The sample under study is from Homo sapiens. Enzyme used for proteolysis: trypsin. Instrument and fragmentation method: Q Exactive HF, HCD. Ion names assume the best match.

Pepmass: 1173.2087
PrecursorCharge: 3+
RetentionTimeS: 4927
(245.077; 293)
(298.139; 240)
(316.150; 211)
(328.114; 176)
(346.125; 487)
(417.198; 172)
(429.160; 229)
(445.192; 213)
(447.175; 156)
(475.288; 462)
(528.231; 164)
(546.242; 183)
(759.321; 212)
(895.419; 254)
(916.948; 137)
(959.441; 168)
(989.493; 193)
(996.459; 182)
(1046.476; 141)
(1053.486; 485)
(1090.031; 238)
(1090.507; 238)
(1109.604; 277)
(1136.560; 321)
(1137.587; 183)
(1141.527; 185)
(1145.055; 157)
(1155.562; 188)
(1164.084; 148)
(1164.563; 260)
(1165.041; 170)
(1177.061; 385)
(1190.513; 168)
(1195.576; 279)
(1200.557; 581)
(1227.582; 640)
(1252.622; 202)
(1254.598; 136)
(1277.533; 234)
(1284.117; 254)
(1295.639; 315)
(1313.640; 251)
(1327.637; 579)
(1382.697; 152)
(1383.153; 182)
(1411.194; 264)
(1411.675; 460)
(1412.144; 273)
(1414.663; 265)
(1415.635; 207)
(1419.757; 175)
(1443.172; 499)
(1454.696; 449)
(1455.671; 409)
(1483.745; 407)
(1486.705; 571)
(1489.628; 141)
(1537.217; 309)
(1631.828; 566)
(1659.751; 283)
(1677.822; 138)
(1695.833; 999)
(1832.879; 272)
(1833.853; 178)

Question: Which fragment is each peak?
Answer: 475.288 y4 | 895.419 y8 | 996.459 y9 +T | 1053.486 y10 +G | 1200.557 y11 +F | 1313.640 y12 +I | 1483.745 y14 +GL | 1695.833 y16 +PD | 1832.879 y17 +H | 916.948 y17²⁺ | 1090.031 y20²⁺ +AQF | 1177.061 y21²⁺ +C[Propionamide] | 1227.582 y22²⁺ +T | 1284.117 y23²⁺ +L | 1327.637 y24²⁺ +S | 1414.663 y25²⁺ +C[Propionamide] | 1443.172 y26²⁺ +G | 1537.217 y28²⁺ +TS | 316.150 b3 +VTD | 445.192 b4 +E | 546.242 b5 +T | 989.493 y10-CH4SO | 1136.560 y11-CH4SO | 1295.639 y12-H2O | 1419.757 y14-CH4SO | 1631.828 y16-CH4SO | 1677.822 y16-H2O | 1145.055 y21-CH4SO²⁺ | 1195.576 y22-CH4SO²⁺ | 298.139 b3-H2O | 528.231 b5-H2O | 417.198 a4 | 245.077 int DE | 328.114 int TDE-H2O | 346.125 int TDE | 447.175 int TDET

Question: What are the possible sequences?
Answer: VTDETSGC[Propionamide]SLTC[Propionamide]AQFHPDGLIFGTGTM[Oxidation]DSQIK (99%)

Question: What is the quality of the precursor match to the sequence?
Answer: theoretical_mz=1173.2022; error=+5.6 ppm.